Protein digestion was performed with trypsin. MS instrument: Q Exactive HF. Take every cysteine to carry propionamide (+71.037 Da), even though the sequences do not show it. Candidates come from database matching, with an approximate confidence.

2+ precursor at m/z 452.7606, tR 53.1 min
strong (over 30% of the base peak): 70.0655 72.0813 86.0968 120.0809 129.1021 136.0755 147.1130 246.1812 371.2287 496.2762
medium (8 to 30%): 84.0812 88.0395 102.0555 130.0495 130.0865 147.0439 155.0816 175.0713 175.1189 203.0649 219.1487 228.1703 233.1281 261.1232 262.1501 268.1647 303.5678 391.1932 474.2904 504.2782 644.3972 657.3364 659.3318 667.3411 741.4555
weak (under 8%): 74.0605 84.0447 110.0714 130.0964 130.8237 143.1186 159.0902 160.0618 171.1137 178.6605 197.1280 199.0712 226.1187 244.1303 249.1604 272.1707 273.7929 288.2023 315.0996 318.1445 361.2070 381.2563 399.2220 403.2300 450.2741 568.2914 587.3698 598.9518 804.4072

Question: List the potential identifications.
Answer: YPGILDVK - 99%

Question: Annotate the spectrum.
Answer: 136.0755 [imm. Y]; 246.1812 [y2]; 72.0813 [imm. V]; 371.2287 [y7^2]; 86.0968 [imm. L/I]; 129.1021 [y1-H2O]; 70.0655 [imm. P]; 496.2762 [internal-PGILD]; 147.1130 [y1]; 644.3972 [y6]; 741.4555 [y7]; 84.0812 [imm. K-NH3]; 233.1281 [a2]; 155.0816 [internal-PG]; 130.0865 [y1-NH3]; 268.1647 [internal-PGI]; 228.1703 [y2-H2O]; 261.1232 [b2]; 88.0395 [imm. D]; 474.2904 [y4]; 659.3318 [b6]; 143.1186 [internal-GI-CO]; 361.2070 [y3]; 318.1445 [b3]; 399.2220 [internal-GILD]; 587.3698 [y5]; 171.1137 [internal-GI]

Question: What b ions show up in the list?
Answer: b2, b3 and b6.

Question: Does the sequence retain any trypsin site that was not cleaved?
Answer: No missed sites.

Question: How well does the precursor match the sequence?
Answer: The m/z calculates to 452.7606, so the error is +0.1 ppm.